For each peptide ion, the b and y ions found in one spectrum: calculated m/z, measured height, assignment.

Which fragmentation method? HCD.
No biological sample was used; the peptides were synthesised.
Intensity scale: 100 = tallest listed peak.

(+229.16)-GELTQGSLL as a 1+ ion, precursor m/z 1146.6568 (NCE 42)
[
[416.234, 100] [b2+]
[529.318, 32] [b3+]
[287.192, 27] [b1+]
[630.366, 15] [b4+]
[758.425, 10] [b5+]
[815.446, 7] [b6+]
[902.478, 3] [b7+]
]

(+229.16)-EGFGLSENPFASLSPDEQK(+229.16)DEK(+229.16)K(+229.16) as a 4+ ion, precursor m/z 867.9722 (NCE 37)
[
[1063.526, 100] [b8+]
[902.525, 95] [y9++]
[946.041, 71] [y10++]
[733.408, 69] [b5+]
[1046.099, 55] [y12++]
[1081.617, 52] [y13++]
[949.483, 50] [b7+]
[620.324, 47] [b4+]
[796.485, 37] [y7++]
[820.440, 37] [b6+]
[1002.583, 27] [y11++]
[563.303, 19] [b3+]
[1203.678, 19] [y15++]
[602.019, 17] [y9+++]
[862.576, 17] [y3+]
[802.788, 16] [y15+++]
[1155.151, 16] [y14++]
[431.792, 14] [y3++]
[631.029, 14] [y10+++]
[376.276, 11] [y1+]
[531.326, 11] [y7+++]
[731.963, 11] [y6++]
[359.213, 9] [b1+]
[853.998, 8] [y8++]
[721.414, 7] [y13+++]
[733.534, 7] [y2+]
[416.234, 6] [b2+]
[668.724, 6] [y11+++]
[697.735, 6] [y12+++]
[977.603, 6] [y4+]
[667.934, 5] [y5++]
[367.270, 3] [y2++]
[488.311, 3] [y6+++]
[770.437, 3] [y14+++]
[1307.647, 3] [b10+]
[489.305, 2] [y4++]
[1378.684, 2] [b11+]
[1804.042, 2] [y9+]
[969.529, 1] [y20+++]
[1260.699, 1] [y16++]
[1334.861, 1] [y5+]
[1465.716, 1] [b12+]
[1578.800, 1] [b13+]
]

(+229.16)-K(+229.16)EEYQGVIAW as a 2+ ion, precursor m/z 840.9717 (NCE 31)
[
[646.866, 100] [b7++]
[703.408, 62] [b8++]
[597.332, 60] [b6++]
[738.927, 34] [b9++]
[568.821, 11] [b5++]
[1292.725, 9] [b7+]
[205.097, 6] [y1+]
[276.134, 5] [y2+]
[1193.657, 5] [b6+]
[845.513, 3] [b3+]
[1136.635, 3] [b5+]
[1405.809, 3] [b8+]
[587.428, 2] [b1+]
[1008.577, 2] [b4+]
[716.471, 1] [b2+]
[1476.846, 1] [b9+]
]

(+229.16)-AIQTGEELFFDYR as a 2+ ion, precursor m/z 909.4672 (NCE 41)
[
[338.182, 100] [y2+]
[301.207, 43] [b1+]
[175.119, 25] [y1+]
[414.291, 19] [b2+]
[542.350, 16] [b3+]
[958.504, 13] [b7+]
[829.462, 10] [b6+]
[643.398, 5] [b4+]
[700.419, 5] [b5+]
[860.430, 4] [y6+]
[1071.588, 4] [b8+]
[453.209, 2] [y3+]
[747.346, 2] [y5+]
[989.473, 2] [y7+]
[1175.537, 2] [y9+]
[1276.584, 2] [y10+]
[600.278, 1] [y4+]
]

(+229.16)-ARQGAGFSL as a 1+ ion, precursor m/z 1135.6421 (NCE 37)
[
[457.308, 100] [b2+]
[301.207, 79] [b1+]
[1004.547, 37] [b8+]
[585.367, 19] [b3+]
[835.442, 16] [y8+]
[917.515, 14] [b7+]
[642.388, 13] [b4+]
[770.447, 13] [b6+]
[713.426, 10] [b5+]
[219.134, 7] [y2+]
]

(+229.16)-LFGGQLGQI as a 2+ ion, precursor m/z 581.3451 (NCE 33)
[
[732.424, 100] [b5+]
[845.508, 28] [b6+]
[902.530, 26] [b7+]
[604.366, 14] [b4+]
[547.344, 9] [b3+]
[490.323, 8] [b2+]
[1030.588, 8] [b8+]
[260.160, 7] [y2+]
[343.254, 6] [b1+]
[132.102, 3] [y1+]
]

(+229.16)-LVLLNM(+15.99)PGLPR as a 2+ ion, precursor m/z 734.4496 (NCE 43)
[
[343.254, 100] [b1+]
[442.323, 76] [b2+]
[555.407, 63] [b3+]
[539.330, 36] [y5+]
[668.491, 36] [b4+]
[272.172, 35] [y2+]
[782.534, 29] [b5+]
[175.119, 19] [y1+]
[385.256, 5] [y3+]
[929.569, 2] [b6+]
]

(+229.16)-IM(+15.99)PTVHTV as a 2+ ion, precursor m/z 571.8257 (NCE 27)
[
[462.762, 100] [b6++]
[513.286, 80] [b7++]
[787.459, 49] [b5+]
[110.071, 34] [H immonium]
[356.193, 29] [y3+]
[219.134, 16] [y2+]
[490.290, 15] [b2+]
[924.517, 8] [b6+]
[688.390, 7] [b4+]
[343.254, 4] [b1+]
[455.261, 2] [y4+]
[653.362, 2] [y6+]
]